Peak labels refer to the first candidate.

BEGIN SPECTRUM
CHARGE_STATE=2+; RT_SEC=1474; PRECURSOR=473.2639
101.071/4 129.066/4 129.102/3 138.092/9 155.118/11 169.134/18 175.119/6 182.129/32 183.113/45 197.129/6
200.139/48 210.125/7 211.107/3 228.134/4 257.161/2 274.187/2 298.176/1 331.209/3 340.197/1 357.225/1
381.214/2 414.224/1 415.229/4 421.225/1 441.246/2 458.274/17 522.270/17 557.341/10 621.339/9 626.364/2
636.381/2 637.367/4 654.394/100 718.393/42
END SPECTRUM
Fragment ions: 175.119: y1 +R, 274.187: y2 +V, 421.225: y3 +M[Oxidation], 522.270: y4 +T, 621.339: y5 +V, 718.393: y6 +P, 228.134: b2 +QV, 257.161: y2-NH3, 357.225: y3-CH4SO, 458.274: y4-CH4SO, 557.341: y5-CH4SO, 654.394: y6-CH4SO, 210.125: b2-H2O, 211.107: b2-NH3, 101.071: a1, 200.139: a2, 298.176: internal-PVT
Top candidate: QVPVTM[Oxidation]VR
Estimated confidence: high
Mods: oxidation on M6; Theoretical neutral mass: 944.5113 Da; Bond coverage: 6 of 7; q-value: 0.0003; Source protein: Coenzyme A disulfide reductase (TPE_2679, S6A585); Observed mass: 944.513 Da

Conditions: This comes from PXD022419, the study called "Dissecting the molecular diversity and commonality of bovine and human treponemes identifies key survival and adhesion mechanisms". Conditions of this sample: organism: Treponema pedis; material: cell pellet. The protein sample was treated with trypsin for digestion. Source instrument: Q Exactive.